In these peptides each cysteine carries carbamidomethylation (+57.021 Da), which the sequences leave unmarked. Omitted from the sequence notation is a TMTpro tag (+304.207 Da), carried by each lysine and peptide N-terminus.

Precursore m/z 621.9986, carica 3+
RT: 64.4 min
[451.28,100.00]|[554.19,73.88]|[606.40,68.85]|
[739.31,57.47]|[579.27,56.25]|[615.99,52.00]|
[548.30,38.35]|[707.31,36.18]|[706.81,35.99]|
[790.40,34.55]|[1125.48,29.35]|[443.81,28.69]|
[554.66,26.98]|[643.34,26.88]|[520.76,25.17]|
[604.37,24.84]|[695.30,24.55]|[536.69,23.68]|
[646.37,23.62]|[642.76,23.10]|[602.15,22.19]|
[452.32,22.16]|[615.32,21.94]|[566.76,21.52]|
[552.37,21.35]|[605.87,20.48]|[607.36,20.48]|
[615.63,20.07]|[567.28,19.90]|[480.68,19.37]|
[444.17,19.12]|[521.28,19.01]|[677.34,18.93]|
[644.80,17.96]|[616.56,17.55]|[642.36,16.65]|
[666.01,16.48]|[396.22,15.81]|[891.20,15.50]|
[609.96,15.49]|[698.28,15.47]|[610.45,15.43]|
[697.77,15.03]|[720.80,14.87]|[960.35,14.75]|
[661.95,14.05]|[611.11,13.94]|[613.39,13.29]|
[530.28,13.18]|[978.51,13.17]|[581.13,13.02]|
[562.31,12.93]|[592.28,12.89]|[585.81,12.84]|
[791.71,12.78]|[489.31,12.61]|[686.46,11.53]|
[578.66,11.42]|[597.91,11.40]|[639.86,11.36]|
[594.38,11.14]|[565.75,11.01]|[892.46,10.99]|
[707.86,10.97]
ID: NEELTSFCQK - secure, 99%
Modifications: only the fixed ones
Molecular formula: C68[13C]14H132N16[15N]4O26S
Calculated monoisotopic mass: 1862.9693 Da
Share of listed intensity explained: 41%
Bond coverage: 7 of 9
Organism: Macaca mulatta
Measured neutral mass: 1862.974 Da
Peak assignments:
451.28  y_1
579.27  y_2
739.31  y_3
443.81  y_4(2+)
594.38  y_7(2+)
548.30  b_2
677.34  b_3
790.40  b_4
978.51  b_6
1125.48  b_7
643.34  b_8(2+)
707.31  b_9(2+)
562.31  y_2-NH3
554.19  b_7-H2O(2+)
615.99  precursor-H2O(3+)
452.32  y_1 iso1

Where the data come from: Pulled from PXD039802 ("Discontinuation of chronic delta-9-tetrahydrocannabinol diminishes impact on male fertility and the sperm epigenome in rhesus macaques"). The biological material was derived from Macaca mulatta. Proteins were subjected to digestion with trypsin. Spectra from Orbitrap Fusion. Low-resolution MS/MS; allow 0.5 m/z on fragment masses.